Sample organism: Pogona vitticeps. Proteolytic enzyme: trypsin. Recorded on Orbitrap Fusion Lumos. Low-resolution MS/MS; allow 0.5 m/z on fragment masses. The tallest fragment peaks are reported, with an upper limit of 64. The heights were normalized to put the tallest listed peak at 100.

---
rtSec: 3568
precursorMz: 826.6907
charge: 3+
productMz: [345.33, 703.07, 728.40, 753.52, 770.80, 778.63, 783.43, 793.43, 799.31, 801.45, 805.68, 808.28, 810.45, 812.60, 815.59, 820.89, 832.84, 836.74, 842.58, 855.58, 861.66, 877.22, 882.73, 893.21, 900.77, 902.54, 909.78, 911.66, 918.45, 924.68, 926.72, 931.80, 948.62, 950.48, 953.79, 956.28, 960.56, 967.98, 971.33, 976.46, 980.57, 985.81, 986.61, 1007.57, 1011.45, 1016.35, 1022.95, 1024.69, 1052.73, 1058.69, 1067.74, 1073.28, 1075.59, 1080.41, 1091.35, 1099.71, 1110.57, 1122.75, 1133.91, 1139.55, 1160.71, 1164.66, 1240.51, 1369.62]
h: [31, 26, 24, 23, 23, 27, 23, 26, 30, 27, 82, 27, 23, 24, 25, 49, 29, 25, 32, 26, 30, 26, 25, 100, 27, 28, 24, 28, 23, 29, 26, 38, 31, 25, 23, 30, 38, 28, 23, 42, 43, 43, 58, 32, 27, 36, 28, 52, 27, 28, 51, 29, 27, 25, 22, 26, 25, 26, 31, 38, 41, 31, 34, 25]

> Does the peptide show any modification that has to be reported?
Yes, this peptide carries oxidation on M15.

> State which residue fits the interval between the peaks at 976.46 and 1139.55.
A residue mass of 163.06, that of tyrosine (Y), matches the observed gap of 163.09.

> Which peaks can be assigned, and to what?
976.46  y7
1139.55  y8 +Y
1240.51  y9 +T
1369.62  y10 +E
842.58  y13²⁺ +ENA
893.21  y14²⁺ +T
985.81  y15²⁺ +W
1067.74  y16²⁺ +Y
1160.71  y18²⁺ +GE
345.33  b4
1058.69  y16-H2O²⁺
820.89  prec-H2O³⁺

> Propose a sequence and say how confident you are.
SAGEYWTENAETYEM[+15.9949]SFYKR - secure